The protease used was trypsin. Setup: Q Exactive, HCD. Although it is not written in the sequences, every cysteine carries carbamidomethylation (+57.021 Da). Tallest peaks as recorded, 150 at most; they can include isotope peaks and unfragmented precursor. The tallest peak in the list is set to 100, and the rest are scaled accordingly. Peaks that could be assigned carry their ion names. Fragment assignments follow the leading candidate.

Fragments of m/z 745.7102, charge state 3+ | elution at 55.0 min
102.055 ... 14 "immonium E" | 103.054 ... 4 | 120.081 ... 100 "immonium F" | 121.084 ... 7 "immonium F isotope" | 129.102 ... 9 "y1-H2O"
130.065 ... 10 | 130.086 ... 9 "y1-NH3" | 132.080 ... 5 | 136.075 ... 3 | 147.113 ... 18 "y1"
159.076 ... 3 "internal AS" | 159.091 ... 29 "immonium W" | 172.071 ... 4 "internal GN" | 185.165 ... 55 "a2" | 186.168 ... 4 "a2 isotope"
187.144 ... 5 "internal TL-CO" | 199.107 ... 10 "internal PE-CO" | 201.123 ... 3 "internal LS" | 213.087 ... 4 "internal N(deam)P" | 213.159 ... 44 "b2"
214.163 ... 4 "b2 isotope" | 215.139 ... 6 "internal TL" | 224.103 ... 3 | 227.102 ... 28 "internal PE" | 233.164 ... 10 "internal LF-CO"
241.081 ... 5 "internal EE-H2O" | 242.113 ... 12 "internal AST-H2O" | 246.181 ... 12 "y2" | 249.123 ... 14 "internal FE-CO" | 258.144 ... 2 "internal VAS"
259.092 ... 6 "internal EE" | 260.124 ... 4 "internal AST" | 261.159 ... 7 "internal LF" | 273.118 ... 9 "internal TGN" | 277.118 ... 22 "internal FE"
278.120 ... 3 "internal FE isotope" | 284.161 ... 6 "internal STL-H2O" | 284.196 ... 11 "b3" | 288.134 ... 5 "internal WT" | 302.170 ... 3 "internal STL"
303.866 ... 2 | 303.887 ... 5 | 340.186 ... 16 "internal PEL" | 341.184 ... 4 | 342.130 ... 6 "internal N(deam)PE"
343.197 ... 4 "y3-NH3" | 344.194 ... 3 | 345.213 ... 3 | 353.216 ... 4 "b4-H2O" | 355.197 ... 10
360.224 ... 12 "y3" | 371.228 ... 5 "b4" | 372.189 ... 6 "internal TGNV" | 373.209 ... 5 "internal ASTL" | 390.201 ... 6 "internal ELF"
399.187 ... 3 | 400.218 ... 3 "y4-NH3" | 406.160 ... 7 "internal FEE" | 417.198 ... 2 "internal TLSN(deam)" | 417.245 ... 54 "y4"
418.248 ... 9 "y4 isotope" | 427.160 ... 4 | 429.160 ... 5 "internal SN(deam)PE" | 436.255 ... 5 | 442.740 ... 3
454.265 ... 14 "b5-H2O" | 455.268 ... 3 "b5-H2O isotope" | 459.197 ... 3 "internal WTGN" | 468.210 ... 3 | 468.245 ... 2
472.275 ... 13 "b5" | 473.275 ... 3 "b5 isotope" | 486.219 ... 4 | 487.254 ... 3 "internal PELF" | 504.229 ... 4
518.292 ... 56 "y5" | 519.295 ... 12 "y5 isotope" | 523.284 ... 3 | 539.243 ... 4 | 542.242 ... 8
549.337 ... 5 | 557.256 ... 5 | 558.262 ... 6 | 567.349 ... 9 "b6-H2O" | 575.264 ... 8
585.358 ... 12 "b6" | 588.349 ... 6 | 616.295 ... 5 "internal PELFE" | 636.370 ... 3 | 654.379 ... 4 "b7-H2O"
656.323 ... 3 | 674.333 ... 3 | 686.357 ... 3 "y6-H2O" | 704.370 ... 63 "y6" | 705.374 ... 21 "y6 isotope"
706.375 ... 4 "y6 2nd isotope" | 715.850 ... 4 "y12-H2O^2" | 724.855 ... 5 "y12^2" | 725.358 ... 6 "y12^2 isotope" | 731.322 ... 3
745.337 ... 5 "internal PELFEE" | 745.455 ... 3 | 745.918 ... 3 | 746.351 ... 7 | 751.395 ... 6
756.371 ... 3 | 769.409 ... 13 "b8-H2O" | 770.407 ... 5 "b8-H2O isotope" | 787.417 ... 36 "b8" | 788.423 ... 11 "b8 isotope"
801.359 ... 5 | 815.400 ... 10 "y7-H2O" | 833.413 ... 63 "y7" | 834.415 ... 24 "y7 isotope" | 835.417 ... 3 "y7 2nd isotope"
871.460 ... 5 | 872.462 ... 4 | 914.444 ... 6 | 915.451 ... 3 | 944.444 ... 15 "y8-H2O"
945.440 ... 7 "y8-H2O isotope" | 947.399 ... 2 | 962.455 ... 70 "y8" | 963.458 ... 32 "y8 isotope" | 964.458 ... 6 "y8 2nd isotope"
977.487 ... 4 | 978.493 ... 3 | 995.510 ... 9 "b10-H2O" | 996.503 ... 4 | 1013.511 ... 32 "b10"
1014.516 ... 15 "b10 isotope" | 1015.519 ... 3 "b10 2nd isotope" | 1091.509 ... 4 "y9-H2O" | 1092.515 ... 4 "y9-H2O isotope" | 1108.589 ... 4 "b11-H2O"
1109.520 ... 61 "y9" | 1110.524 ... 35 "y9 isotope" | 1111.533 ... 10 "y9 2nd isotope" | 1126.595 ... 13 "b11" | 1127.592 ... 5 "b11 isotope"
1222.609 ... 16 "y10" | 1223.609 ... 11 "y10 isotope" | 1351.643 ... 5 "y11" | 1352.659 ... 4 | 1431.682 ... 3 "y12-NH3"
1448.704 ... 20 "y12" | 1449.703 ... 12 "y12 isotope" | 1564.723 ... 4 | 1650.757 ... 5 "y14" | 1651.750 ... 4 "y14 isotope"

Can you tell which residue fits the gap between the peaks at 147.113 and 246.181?
It works out to 99.068, which fits valine (V) (residue mass 99.068).

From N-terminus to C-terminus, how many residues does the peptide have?
Peptide length = 20 residues.

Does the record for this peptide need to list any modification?
Yes, report deamidation on N8.

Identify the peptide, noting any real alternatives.
IVASTLSN(deam)PELFEEWTGNVK, probability 99%

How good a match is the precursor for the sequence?
Theoretical m/z = 745.7108, thus error = -0.9 ppm.

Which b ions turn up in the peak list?
b2, b3, b4, b5, b6, b8, b10 and b11.